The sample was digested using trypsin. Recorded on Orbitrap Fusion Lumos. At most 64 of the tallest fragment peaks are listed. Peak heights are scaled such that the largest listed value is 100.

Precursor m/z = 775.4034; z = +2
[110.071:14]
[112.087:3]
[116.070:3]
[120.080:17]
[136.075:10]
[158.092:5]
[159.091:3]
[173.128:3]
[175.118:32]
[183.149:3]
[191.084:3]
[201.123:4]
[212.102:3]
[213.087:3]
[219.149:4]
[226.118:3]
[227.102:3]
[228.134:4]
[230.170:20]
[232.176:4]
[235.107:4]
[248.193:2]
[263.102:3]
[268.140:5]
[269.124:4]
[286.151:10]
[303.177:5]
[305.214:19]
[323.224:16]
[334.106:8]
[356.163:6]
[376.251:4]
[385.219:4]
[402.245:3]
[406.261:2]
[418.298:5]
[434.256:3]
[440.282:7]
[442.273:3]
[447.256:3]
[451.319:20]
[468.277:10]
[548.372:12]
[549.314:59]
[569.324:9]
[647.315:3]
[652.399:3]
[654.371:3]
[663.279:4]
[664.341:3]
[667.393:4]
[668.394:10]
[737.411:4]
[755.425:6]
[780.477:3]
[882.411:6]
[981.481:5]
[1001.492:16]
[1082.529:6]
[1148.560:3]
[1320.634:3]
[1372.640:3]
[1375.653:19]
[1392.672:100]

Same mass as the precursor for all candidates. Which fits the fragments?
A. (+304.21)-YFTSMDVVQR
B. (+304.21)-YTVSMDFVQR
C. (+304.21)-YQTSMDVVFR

B, sequence (+304.21)-YTVSMDFVQR. b and y ions with a match: 6 for A, 14 for B and 3 for C.

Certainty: near certain, 99%
Ions assigned:
  112.087 immonium R-17
  120.080 immonium F
  136.075 immonium Y
  158.092 y1-17
  173.128 internal-TV-28
  175.118 y1
  201.123 internal-TV
  228.134 internal-VQ
  235.107 internal-DF-28
  263.102 internal-DF
  286.151 y2-17
  303.177 y2
  305.214 intact tag
  334.106 internal-SMD
  385.219 y3-17
  402.245 y3
  440.282 a1
  468.277 b1
  549.314 y4
  569.324 b2
  647.315 y5-17
  664.341 y5
  668.394 b3
  737.411 b4-18
  755.425 b4
  882.411 y7
  981.481 y8
  1001.492 b6
  1082.529 y9
  1148.560 b7